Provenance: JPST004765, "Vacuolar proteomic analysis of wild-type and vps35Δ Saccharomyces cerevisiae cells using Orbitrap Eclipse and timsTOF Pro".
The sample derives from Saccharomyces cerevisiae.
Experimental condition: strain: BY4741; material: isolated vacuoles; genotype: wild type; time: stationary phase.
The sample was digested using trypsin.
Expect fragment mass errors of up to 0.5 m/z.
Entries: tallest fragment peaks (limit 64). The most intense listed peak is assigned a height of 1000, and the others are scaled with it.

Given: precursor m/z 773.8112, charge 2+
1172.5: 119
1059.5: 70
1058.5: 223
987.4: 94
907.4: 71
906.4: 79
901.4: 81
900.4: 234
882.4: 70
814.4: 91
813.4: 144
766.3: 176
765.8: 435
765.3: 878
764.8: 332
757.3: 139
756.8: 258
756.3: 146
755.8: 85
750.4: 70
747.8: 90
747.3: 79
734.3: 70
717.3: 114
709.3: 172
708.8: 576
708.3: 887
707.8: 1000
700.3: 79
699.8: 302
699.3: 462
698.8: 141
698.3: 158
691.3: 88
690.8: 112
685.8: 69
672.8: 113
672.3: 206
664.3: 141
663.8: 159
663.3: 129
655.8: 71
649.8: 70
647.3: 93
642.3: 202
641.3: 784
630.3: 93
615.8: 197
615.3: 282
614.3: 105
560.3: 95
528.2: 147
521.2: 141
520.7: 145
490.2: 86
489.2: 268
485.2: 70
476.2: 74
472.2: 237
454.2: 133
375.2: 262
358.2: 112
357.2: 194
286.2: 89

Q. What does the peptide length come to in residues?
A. Residues: 15.

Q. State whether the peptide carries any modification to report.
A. Yes. The peptide carries the following: oxidation on M3.

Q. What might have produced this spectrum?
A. HQM[Oxidation]DLGDSSANGNAN
Match probability: 0.99
Could also be: none

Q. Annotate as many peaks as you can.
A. {"707.8": "b14(2+)", "641.3": "b5", "764.8": "precursor-18(2+)", "615.3": "b12(2+)", "489.2": "y5", "375.2": "y4", "472.2": "y5-17", "900.4": "b8", "1058.5": "b10", "672.3": "b13(2+)", "642.3": "b5 M+1", "357.2": "y4-18", "698.3": "b6", "528.2": "b4", "813.4": "b7", "1172.5": "b11", "717.3": "y8-17", "560.3": "y6", "987.4": "b9", "630.3": "y7-17", "647.3": "y7", "814.4": "b7 M+1", "490.2": "y5 M+1", "901.4": "b8 M+1", "906.4": "y10", "882.4": "b8-18", "485.2": "b9-18(2+)", "734.3": "y8", "1059.5": "b10 M+1"}